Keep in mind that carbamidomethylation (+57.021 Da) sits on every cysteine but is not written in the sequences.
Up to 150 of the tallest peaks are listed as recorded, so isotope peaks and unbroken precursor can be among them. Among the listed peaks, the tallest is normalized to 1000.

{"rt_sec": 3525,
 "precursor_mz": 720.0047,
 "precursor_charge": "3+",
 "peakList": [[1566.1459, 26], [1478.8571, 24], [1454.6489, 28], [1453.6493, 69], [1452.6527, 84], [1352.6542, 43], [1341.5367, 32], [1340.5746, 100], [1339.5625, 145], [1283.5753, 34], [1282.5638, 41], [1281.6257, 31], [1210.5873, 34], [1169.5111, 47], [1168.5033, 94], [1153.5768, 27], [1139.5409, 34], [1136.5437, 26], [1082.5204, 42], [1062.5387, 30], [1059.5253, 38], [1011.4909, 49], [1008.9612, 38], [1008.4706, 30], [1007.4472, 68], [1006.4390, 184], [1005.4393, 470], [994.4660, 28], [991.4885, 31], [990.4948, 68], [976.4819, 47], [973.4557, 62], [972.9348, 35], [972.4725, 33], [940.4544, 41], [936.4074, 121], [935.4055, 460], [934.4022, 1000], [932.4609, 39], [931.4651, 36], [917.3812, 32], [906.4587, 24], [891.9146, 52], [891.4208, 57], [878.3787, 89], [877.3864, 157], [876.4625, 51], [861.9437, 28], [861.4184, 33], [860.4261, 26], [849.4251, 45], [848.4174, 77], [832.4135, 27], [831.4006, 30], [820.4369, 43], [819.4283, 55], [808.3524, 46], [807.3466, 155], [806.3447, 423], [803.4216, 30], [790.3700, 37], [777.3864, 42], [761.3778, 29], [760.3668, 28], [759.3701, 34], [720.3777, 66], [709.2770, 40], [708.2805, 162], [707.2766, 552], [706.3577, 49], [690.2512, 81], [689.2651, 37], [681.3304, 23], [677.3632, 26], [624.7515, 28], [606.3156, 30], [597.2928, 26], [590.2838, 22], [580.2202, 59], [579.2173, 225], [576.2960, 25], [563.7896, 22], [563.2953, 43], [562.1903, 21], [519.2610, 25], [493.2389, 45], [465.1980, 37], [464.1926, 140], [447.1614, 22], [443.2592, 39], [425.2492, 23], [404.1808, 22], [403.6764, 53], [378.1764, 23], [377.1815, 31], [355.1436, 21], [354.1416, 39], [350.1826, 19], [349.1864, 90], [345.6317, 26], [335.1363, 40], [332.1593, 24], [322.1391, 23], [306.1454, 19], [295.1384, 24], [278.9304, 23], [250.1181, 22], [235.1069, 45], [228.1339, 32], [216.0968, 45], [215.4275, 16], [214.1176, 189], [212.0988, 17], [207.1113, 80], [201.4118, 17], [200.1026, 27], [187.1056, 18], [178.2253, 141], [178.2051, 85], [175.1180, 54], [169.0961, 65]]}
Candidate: AAAYSK(+114.04)LGNYAGAVQDCER (99%)
Mods: a diglycine remnant of ubiquitin on K6
Elemental formula: C90H140N28O32S
Error: +0.6 ppm
Matched intensity: 76%
Bonds covered: 15 of 18
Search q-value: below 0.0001
Protein: Small glutamine-rich tetratricopeptide repeat-containing protein alpha (SGTA, O43765)
Location: 132-150
Measured neutral mass: 2156.992 Da
Residues the ladder does not order: S5-K6, C17-E18
Fragment assignments:
y1: 175.12
AGA internal: 200.10
AY-CO internal: 207.11
b3: 214.12
VQ internal: 228.13
AY internal: 235.11
AAY internal: 306.15
AYS internal: 322.14
GNY internal: 335.14
y5-NH3^2: 345.63
a4: 349.19
y5^2: 354.14
b4: 377.18
y6^2: 403.68
y6^2 M+1: 404.18
SK(+114.04)L-H2O internal: 425.25
SK(+114.04)L internal: 443.26
y3-NH3: 447.16
y3: 464.19
y3 M+1: 465.20
YSK(+114.04) internal: 493.24
y4-NH3: 562.19
y4: 579.22
y4 M+1: 580.22
y5-H2O: 689.27
y5-NH3: 690.25
b6: 706.36
y5: 707.28
y5 M+1: 708.28
y6: 806.34
y6 M+1: 807.35
y6 M+2: 808.35
b7: 819.43
b7 M+1: 820.44
b8: 876.46
y7: 877.39
y15^2: 891.42
y15^2 M+1: 891.91
y8-NH3: 917.38
y8: 934.40
y8 M+1: 935.41
y8 M+2: 936.41
b9-H2O: 972.47
y16^2: 972.93
b9-NH3: 973.46
b9: 990.49
y9: 1005.44
y9 M+1: 1006.44
y9 M+2: 1007.45
y17^2: 1008.47
b10-NH3: 1136.54
b10: 1153.58
y10: 1168.50
y10 M+1: 1169.51
b12: 1281.63
y11: 1282.56
y11 M+1: 1283.58
y12: 1339.56
y12 M+1: 1340.57
b13: 1352.65
y13: 1452.65
y13 M+1: 1453.65
y13 M+2: 1454.65

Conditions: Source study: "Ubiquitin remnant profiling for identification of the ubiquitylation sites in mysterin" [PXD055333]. The sample is from Homo sapiens. Experimental condition: strain: HEK293T; material: cells; genotype: mysterin ATPase mutant (K2426A/K2775A) overexpression; extract: K-ε-GG ubiquitin remnant peptide enrichment. Cleavage enzyme: trypsin. Instrument and fragmentation method: Orbitrap Fusion Lumos, HCD.